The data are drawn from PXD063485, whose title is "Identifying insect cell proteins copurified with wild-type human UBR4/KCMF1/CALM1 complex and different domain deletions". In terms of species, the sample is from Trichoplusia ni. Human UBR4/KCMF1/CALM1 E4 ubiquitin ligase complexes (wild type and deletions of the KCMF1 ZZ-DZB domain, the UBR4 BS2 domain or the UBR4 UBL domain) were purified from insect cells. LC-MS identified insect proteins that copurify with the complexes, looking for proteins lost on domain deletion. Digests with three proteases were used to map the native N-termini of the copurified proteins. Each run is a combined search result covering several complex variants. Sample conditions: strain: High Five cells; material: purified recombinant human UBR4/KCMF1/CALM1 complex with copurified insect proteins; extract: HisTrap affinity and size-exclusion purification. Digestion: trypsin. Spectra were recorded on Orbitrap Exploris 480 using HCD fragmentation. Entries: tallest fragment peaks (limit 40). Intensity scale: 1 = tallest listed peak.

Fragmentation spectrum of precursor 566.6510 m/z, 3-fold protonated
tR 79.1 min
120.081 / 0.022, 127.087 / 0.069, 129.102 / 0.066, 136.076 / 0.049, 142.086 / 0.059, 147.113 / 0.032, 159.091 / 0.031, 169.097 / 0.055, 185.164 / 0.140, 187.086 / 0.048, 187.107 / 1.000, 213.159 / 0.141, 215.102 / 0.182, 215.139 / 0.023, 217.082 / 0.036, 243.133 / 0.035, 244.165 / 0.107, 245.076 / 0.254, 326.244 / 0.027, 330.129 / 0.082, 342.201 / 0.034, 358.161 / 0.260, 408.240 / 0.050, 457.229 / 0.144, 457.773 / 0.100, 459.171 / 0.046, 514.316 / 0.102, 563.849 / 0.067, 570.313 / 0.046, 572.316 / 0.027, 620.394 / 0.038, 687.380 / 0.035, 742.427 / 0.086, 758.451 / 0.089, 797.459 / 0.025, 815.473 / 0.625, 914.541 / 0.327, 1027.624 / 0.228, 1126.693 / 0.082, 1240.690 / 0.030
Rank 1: DVDEIVLVGGSTRIPK
Confidence: almost certain
Calculated mass: 1696.9359 Da
Bond coverage: 10 of 15
Observed mass: 1696.931 Da
Peak identities: y1-H2O = 129.10; y1 = 147.11; IV-CO internal = 185.16; a2 = 187.11; IV internal = 213.16; b2 = 215.10; EI-CO internal = 215.14; DE-CO internal = 217.08; EI internal = 243.13; y2 = 244.17; DE internal = 245.08; IVL internal = 326.24; b3 = 330.13; EIV internal = 342.20; DEI internal = 358.16; y8^2 = 408.24; VDEI internal = 457.23; y9^2 = 457.77; b4 = 459.17; y10^2 = 514.32; y11^2 = 563.85; y12^2 = 620.39; y14^2 = 742.43; y7 = 758.45; y8-H2O = 797.46; y8 = 815.47; y9 = 914.54; y10 = 1027.62; y11 = 1126.69